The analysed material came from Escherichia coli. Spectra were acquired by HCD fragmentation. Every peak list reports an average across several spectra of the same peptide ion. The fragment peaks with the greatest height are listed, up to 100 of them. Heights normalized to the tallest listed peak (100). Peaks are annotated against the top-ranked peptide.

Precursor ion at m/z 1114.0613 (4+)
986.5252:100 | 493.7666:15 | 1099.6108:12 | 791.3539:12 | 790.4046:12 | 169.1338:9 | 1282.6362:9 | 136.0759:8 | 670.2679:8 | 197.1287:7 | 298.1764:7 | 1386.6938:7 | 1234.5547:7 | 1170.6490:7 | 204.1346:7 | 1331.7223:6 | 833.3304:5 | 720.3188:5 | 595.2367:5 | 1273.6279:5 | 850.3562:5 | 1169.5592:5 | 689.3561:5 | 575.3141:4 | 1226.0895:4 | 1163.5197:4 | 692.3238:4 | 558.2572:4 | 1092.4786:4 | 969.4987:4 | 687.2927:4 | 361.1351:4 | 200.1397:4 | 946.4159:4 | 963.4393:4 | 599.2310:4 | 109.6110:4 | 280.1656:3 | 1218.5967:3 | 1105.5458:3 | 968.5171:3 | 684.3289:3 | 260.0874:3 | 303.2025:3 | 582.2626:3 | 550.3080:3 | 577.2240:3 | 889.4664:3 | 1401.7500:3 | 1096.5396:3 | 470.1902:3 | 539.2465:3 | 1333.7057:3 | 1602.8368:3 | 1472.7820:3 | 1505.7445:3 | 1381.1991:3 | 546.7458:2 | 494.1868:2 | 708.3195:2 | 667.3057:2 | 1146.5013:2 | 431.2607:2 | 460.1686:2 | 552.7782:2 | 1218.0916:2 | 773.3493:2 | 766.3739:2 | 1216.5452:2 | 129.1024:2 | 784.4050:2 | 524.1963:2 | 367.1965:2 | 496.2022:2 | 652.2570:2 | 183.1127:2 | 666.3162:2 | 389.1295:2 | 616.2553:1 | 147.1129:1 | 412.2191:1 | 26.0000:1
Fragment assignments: 147.1129 -> y1 +K; 204.1346 -> y2 +G; 303.2025 -> y3 +V; 431.2607 -> y5 +GA; 575.3141 -> y7 +GS; 689.3561 -> y8 +N; 790.4046 -> y9 +T; 889.4664 -> y10 +V; 986.5252 -> y11 +P; 493.7666 -> y11^2+; 1099.6108 -> y12 +I; 550.3080 -> y12^2+; 1170.6490 -> y13 +A; 1333.7057 -> y14 +Y; 1505.7445 -> y16 +GD; 616.2553 -> b6; 687.2927 -> b7 +A; 850.3562 -> b8 +Y; 963.4393 -> b9 +L; 1092.4786 -> b10 +E; 1163.5197 -> b11 +A; 1234.5547 -> b12 +A; 1169.5592 -> b23^2+; 1226.0895 -> b24^2+ +I; 1282.6362 -> b25^2+ +L; 129.1024 -> y1-H2O; 968.5171 -> y11-H2O; 969.4987 -> y11-NH3; 470.1902 -> b5-NH3; 599.2310 -> b6-NH3; 670.2679 -> b7-NH3; 833.3304 -> b8-NH3; 946.4159 -> b9-NH3; 1146.5013 -> b11-NH3; 1216.5452 -> b12-H2O; 1273.6279 -> b25-H2O^2+; 200.1397 -> a2; 169.1338 -> internal PV-CO; 197.1287 -> internal PV; 260.0874 -> internal SGD; 280.1656 -> internal PVT-H2O; 298.1764 -> internal PVT; 361.1351 -> internal TSGD; 389.1295 -> internal SGDE; 412.2191 -> internal PVTN; 136.0759 -> imm(Y)
Candidate peptides:
1) QVSGDEAYLEAAPLAELHAPAGM[Oxidation]ILPVTSGDYAIPVTNGSGAVGK: 99%
Elemental formula: C196H310N50O66S; Share of listed intensity explained: 74%; Backbone bonds with an ion: 23 of 44; Source protein: Outer membrane protein assembly factor BamC (bamC, P0A903); Organism: Escherichia coli; Stretches of unproven order: Q1-E6, P13-M23, P26-S29, G30-D31, G39-S40, G41-A42